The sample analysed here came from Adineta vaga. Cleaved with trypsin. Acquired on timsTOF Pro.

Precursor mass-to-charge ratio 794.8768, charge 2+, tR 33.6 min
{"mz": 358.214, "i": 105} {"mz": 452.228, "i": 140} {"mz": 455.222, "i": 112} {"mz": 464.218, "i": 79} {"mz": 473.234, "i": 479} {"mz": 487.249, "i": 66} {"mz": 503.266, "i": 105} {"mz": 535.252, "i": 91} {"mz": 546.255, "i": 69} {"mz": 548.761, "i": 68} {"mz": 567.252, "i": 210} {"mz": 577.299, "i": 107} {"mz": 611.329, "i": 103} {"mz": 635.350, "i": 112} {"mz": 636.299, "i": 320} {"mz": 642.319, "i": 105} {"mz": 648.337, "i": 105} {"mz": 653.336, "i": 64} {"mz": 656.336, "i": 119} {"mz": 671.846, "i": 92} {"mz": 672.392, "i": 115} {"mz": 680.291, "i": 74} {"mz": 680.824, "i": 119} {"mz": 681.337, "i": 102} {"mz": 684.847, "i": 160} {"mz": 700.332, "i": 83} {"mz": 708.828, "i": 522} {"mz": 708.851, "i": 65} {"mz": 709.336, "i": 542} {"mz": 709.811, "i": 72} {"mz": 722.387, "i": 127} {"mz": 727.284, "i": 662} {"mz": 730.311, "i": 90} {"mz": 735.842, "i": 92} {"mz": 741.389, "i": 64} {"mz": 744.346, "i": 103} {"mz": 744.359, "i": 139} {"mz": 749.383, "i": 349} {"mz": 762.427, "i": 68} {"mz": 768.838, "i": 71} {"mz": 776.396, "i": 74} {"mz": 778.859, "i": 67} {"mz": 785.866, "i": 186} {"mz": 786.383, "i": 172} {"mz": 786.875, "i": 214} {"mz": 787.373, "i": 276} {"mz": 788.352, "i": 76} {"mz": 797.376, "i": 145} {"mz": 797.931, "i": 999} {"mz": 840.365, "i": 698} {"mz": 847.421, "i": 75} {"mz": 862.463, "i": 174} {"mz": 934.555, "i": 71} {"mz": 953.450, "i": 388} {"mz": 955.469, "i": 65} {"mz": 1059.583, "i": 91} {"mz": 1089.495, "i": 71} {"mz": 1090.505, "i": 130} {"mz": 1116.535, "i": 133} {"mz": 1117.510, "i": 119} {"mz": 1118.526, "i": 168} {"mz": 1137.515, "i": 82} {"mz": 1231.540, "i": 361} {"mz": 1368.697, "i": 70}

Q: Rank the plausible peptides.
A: TAGKDYLLC(cam)DYNR, probability 99%

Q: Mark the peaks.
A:
452.228 y3
567.252 y4
727.284 y5
840.365 y6
953.450 y7
1231.540 y9
708.828 y11^2
744.346 y12^2
358.214 b4
473.234 b5
636.299 b6
749.383 b7
862.463 b8
1137.515 b10
735.842 y12-17^2
455.222 b5-18
785.866 precursor-18^2
709.336 y11^2 isotope

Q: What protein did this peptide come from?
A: F-actin-capping protein subunit beta (VCS650_LOCUS11952, A0A814D6A0, Adineta steineri), residues 65 to 77; it is shared, with other genes numbering 3.

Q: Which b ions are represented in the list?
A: b4, b5, b6, b7, b8 and b10.

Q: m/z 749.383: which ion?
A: The peak at m/z 749.383 belongs to b7, i.e. the first 7 residues (TAGKDYL), charge 1+.

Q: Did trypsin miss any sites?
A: 1 missed: after K4.